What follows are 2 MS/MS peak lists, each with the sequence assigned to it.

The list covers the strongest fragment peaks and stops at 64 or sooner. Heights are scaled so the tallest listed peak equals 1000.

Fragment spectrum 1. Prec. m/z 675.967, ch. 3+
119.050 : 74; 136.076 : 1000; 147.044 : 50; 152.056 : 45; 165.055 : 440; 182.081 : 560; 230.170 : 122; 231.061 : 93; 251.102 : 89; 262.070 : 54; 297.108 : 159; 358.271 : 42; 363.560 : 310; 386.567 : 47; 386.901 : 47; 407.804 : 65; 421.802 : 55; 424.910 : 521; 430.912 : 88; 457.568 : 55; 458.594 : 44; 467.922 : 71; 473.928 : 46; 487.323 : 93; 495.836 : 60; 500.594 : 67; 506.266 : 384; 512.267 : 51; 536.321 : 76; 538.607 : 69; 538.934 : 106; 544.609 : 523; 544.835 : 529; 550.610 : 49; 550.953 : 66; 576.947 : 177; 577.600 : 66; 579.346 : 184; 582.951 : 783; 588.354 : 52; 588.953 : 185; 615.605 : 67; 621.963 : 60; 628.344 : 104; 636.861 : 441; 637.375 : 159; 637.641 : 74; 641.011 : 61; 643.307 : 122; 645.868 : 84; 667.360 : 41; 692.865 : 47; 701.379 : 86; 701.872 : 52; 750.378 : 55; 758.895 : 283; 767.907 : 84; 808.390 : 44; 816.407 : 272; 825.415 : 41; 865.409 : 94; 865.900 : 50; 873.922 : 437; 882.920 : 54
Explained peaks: 182.081 is y1 +Y | 297.108 is y2 +D | 421.802 is b3^2 +(+229.16)-RK(+229.16)V | 487.323 is b4^2 +M | 544.835 is b5^2 +D | 628.344 is b6^2 +S(+79.97) | 750.378 is b8^2 +DE | 865.409 is b10^2 +DD | 536.321 is b5-17^2 | 579.346 is b6-98^2 | 636.861 is b7-98^2 | 701.379 is b8-98^2 | 758.895 is b9-98^2 | 816.407 is b10-98^2 | 873.922 is b11-98^2 | 358.271 is a1 | 643.307 is p-98^3 | 231.061 is internal-DD | 136.076 is Imm-Y | 230.170 is intact tag | 701.872 is b8-98^2 isotope | 865.900 is b10^2 isotope
Top candidate: (+229.16)-RK(+229.16)VMDS(+79.97)DEDDDY
Confidence in the match: 0.99

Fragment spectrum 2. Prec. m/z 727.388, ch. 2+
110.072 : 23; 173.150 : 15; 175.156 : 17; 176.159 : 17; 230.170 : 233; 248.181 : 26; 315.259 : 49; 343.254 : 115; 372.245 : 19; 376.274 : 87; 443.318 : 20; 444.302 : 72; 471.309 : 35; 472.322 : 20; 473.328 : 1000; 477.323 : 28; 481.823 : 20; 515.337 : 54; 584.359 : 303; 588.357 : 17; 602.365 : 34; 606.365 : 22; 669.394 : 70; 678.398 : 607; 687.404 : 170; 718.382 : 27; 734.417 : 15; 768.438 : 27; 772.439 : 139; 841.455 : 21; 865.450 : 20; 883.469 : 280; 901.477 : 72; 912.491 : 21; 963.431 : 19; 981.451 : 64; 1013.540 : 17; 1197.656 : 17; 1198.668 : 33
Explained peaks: 376.274 is y1 +K(+229.16) | 473.328 is y2 +P | 588.357 is y3 +D | 772.439 is y5 +PS | 343.254 is b1 +(+229.16)-L | 444.302 is b2 +T | 515.337 is b3 +A | 981.451 is b7 | 841.455 is y6-98 | 912.491 is y7-98 | 1013.540 is y8-98 | 584.359 is b4-98 | 768.438 is b6-98 | 883.469 is b7-98 | 963.431 is b7-18 | 315.259 is a1 | 678.398 is p-98^2 | 718.382 is p-18^2 | 230.170 is intact tag
Top candidate: (+229.16)-LTAS(+79.97)PSDPK(+229.16)
Confidence in the match: 0.98

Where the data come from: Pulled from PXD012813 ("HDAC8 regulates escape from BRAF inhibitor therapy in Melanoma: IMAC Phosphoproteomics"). The analysed material came from Homo sapiens. The study examines how HDAC8 drives adaptation and resistance of melanoma cells to BRAF inhibitor therapy, with phosphoproteomics used to find the signaling pathways HDAC8 regulates. These runs are fractions of one TMT-labelled multiplex of melanoma cell line samples, enriched for phosphoserine and phosphothreonine peptides by IMAC. The experiment used Q Exactive as its mass spectrometer.